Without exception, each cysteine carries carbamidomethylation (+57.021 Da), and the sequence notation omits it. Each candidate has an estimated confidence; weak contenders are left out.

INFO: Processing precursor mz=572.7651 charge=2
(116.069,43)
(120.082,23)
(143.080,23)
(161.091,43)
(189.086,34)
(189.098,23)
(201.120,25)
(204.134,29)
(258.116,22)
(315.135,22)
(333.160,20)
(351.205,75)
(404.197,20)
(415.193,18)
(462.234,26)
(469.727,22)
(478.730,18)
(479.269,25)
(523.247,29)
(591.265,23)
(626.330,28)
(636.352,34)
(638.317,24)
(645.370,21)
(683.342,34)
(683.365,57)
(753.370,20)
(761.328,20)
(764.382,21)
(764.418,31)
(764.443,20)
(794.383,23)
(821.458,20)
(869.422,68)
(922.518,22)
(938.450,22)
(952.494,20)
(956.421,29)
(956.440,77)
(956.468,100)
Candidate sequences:
- STSGEGFQFGK (prob. 99%)
Molecular formula: C50H73N13O18; Calculated monoisotopic mass: 1143.5197 Da; Intensity explained: 45%; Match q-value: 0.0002; Neutral mass: 1143.516 Da; Order not shown by the fragments: S1-T2, G4-E5, G10-K11
Peak assignments:
120.08 F immonium
161.09 a2+
189.09 b2+
204.13 y2+
315.14 b4-H2O+
351.21 y3+
462.23 y4-NH3+
469.73 y9-H2O++
478.73 y9++
479.27 y4+
626.33 y5+
683.34 y6+
794.38 y7-H2O+
869.42 y8+
938.45 y9-H2O+
956.44 y9+

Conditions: organism=Homo sapiens. Shotgun proteome profiling of a human induced pluripotent stem cell line using a long monolithic silica C18 column without prefractionation. Replicate injections were measured to build a protein database; no experimental comparison is designed. Tryptic peptides from 4 µg cell lysate, injected onto 2 m monolithic silica C18 capillary column (100 µm i.d.), 8 h gradient at 500 nL/min, TripleTOF 5600. Sample details: material: induced pluripotent stem cells; strain: 32R1-P32. Protease for the digest: trypsin. Source instrument: TripleTOF 5600.